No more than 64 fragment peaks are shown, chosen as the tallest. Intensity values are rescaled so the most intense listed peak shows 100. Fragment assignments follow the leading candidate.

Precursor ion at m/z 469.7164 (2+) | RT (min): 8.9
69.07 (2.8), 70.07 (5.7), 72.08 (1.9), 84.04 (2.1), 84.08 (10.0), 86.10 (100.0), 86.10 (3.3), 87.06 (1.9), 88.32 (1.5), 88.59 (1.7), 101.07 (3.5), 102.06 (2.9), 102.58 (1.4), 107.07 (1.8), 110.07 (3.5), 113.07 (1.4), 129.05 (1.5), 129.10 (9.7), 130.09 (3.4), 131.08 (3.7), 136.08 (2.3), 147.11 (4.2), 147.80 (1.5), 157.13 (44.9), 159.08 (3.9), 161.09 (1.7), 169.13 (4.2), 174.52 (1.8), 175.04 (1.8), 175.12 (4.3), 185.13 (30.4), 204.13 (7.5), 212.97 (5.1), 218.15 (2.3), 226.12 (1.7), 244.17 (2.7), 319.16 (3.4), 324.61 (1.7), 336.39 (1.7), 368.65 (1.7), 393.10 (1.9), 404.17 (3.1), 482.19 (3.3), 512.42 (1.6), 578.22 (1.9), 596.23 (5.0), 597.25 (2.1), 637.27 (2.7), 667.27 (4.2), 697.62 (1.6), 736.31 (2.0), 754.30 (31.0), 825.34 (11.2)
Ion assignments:
m/z 147.11: y1
m/z 204.13: y2
m/z 319.16: y3
m/z 482.19: y4
m/z 596.23: y5
m/z 667.27: y6
m/z 754.30: y7
m/z 825.34: y8
m/z 185.13: b2
m/z 129.10: y1-H2O
m/z 130.09: y1-NH3
m/z 578.22: y5-H2O
m/z 736.31: y7-H2O
m/z 368.65: y7-H2O^2+
m/z 404.17: y8-H2O^2+
m/z 157.13: a2
m/z 244.17: a3
m/z 131.08: int AS-CO
m/z 159.08: int AS
m/z 84.08: imm. K-NH3
m/z 86.10: imm. L/I
m/z 87.06: imm. N
Assignment: IASANM[Dioxidation]DGK
Posterior probability: 90%
Modified residues: dioxidation on M6 | Protein's organism: Bos taurus

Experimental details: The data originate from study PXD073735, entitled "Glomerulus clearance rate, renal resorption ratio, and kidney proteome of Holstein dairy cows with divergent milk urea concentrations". Sampled organism(s): Bos taurus. Sample conditions: strain: German Holstein; material: kidney cortex and medulla; medium: total mixed ration, 15% crude protein. The digest was prepared with trypsin. The instrument was Q Exactive HF.